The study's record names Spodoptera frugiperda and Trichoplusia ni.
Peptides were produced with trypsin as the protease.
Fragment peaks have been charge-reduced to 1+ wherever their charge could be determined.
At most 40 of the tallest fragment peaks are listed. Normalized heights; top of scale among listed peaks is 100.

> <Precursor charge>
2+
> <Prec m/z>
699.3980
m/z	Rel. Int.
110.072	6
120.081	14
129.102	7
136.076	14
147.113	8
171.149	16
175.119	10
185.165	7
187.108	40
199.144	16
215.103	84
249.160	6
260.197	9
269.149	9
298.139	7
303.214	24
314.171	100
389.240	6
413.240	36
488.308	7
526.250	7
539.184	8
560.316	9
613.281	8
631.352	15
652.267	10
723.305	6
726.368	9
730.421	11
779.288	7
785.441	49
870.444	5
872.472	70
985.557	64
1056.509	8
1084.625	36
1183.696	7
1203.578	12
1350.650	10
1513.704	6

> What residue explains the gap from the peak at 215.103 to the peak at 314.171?
Difference 99.068, in line with valine (V) (residue mass 99.068).

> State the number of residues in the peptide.
13 residues long.

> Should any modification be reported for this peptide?
No, there is none to report.

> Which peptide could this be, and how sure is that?
* DVVVISPAEVELK (99%)

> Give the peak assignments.
147.11 [y(1)], 260.20 [y(2)], 389.24 [y(3)], 488.31 [y(4)], 785.44 [y(7)], 872.47 [y(8)], 985.56 [y(9)], 1084.63 [y(10)], 1183.70 [y(11)], 215.10 [b(2)], 314.17 [b(3)], 413.24 [b(4)], 129.10 [y(1)-H2O], 187.11 [a(2)], 171.15 [internal VV-CO], 199.14 [internal VV], 298.14 [internal PAE], 526.25 [internal PAEVE]

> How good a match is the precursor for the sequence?
That is an error of +0.1 ppm, since the calculated m/z is 699.3979.

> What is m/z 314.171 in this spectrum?
Peak at m/z 314.171, assigned b(3): the first 3 residues (DVV), charge 1+.

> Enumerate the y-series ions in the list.
y1, y2, y3, y4, y7, y8, y9, y10 and y11.

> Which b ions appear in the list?
b2, b3 and b4.